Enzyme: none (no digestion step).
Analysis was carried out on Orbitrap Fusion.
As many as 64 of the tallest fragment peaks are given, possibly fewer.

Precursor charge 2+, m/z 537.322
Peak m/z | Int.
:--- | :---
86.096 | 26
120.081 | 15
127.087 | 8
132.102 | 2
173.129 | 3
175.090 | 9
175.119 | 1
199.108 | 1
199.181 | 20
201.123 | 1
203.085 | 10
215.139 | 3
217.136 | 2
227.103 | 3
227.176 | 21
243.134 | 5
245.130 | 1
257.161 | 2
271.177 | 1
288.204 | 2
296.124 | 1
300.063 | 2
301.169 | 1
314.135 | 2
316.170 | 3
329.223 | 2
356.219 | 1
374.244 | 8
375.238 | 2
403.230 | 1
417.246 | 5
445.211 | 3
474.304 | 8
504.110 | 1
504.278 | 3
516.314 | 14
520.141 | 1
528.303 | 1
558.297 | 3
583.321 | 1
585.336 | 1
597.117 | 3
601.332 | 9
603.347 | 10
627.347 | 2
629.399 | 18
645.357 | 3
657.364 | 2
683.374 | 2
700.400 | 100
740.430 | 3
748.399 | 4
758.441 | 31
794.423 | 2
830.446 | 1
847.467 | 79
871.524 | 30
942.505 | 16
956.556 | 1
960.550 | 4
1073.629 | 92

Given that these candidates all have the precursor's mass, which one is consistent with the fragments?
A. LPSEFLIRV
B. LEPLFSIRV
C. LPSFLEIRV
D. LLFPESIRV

Candidate D, LLFPESIRV.

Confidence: almost certain
Peak annotations: Imm-L/I (86.096) | Imm-F (120.081) | internal SI-28 (173.129) | internal PE-28 (199.108) | a2 (199.181) | internal SI (201.123) | internal FP-28 (217.136) | internal PE (227.103) | b2 (227.176) | internal FP (245.130) | y2-17 (257.161) | internal PES-18 (296.124) | internal PES (314.135) | b3 (374.244) | y4 (474.304) | internal PESIR (583.321) | y5-18 (585.336) | y5 (603.347) | y6-17 (683.374) | y6 (700.400) | y7-17 (830.446) | y7 (847.467) | b8 (956.556) | y8 (960.550)
Another precursor seems to contribute: AMIELVERL (2+), giving y1 (132.102) | b2 (203.085) | y2 (288.204) | b3 (316.170) | y3 (417.246) | b4 (445.211) | y4 (516.314) | b5 (558.297) | y5 (629.399) | b6 (657.364) | y6 (758.441) | y7 (871.524) | b8 (942.505)